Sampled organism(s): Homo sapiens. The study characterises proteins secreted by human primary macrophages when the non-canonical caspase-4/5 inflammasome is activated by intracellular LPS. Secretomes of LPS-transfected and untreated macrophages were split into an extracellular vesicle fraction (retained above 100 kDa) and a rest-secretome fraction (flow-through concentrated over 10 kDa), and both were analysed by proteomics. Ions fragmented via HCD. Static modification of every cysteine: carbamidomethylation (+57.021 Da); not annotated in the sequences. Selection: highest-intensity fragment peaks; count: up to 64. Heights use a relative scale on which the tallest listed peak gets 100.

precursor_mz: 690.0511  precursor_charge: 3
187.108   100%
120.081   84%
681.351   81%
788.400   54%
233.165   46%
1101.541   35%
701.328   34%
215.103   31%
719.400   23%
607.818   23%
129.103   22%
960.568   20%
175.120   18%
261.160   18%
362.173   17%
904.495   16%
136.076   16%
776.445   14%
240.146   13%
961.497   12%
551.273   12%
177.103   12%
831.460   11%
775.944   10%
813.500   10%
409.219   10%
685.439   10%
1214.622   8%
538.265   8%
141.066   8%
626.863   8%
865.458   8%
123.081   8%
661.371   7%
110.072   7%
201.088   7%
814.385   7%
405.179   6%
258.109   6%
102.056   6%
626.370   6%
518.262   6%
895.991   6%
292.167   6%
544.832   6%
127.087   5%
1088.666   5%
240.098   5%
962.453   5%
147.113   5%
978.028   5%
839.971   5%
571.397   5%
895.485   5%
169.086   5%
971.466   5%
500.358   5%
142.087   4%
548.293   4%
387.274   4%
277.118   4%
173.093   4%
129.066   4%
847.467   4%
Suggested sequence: LFEQLGEYKFQNALLVR - firm, 99%
Modifications: none | Elemental formula: C97H150N24O26 | Matched intensity: 38% | Cleavages seen: 14 of 16 | Protein's organism: Homo sapiens | Neutral mass: 2067.131 Da | Order not shown by the fragments: G6-E7, L15-V16
Annotated peaks: 102.056 immonium E, 120.081 immonium F, 136.076 immonium Y, 175.120 y1, 233.165 a2, 261.160 b2, 387.274 y3, 405.179 FEQ internal, 500.358 y4, 518.262 b4, 544.832 y9^2+, 571.397 y5, 626.370 y10^2+, 685.439 y6, 719.400 y12^2+, 775.944 y13^2+, 776.445 y13^2+ isotope, 813.500 y7, 831.460 y14-17^2+, 839.971 y14^2+, 895.485 y15-18^2+, 895.991 y15-17^2+, 904.495 y15^2+, 960.568 y8, 978.028 y16^2+, 1088.666 y9